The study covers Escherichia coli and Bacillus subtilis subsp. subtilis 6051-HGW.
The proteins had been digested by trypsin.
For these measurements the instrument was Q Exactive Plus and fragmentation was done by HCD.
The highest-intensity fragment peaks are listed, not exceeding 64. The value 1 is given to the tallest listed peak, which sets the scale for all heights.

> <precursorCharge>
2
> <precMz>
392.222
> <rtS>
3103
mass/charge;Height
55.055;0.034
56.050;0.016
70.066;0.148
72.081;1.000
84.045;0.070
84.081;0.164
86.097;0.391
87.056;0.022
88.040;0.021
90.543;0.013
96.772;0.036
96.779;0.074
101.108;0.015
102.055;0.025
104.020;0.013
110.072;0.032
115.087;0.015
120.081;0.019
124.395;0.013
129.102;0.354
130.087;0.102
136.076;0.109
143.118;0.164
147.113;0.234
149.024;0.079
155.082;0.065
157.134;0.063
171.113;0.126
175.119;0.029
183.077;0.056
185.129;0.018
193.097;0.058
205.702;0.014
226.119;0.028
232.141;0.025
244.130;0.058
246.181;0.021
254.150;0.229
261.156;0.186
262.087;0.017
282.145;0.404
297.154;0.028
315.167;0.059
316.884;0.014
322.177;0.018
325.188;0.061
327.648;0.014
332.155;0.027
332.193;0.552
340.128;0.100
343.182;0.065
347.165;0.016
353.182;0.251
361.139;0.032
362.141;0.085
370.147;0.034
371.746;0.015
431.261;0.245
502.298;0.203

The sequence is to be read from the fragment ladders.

Precursor: m/z 392.222; charge: 2+; neutral mass: 782.429 Da.

y series, C-terminal residue first, counted from water plus a proton (19.018):
y1 147.113: +128.095 = K
y2 261.156: +114.043 = N
y3 332.193: +71.037 = A
y4 431.261: +99.068 = V
y5 502.298: +71.037 = A
Going from the last y ion to the whole peptide (MH+): 281.14 = a gap, left open

b ladder as read from the N-terminus, with a proton (1.007) as the base:
b(n) 183.077: +182.070 = a gap, left open
b(n) 282.145: +99.068 = V
b(n) 353.182: +71.037 = A

Reading, N- to C-terminus: <gap 182.070>VAVANK (unresolved stretches are given as masses).

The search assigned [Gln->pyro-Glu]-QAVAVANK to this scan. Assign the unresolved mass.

182.070 = [Gln->pyro-Glu]-QA (calculated 182.069)
Whole peptide: calculated 782.429 Da, measured 782.429.

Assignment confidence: 99%
Explained peaks:
- 72.081: immonium V
- 332.193: y3+
- 282.145: b3+
- 129.102: y1-H2O+
- 353.182: b4+
- 431.261: y4+
- 147.113: y1+
- 254.150: a3+
- 502.298: y5+
- 261.156: y2+
- 84.081: immonium K-NH3
- 143.118: AV-CO internal
- 171.113: AV internal
- 130.087: y1-NH3+
- 84.045: a1+
- 155.082: a2+
- 325.188: a4+
- 315.167: y3-NH3+
- 244.130: y2-NH3+
- 183.077: b2+
- 87.056: immonium N
- 101.108: immonium K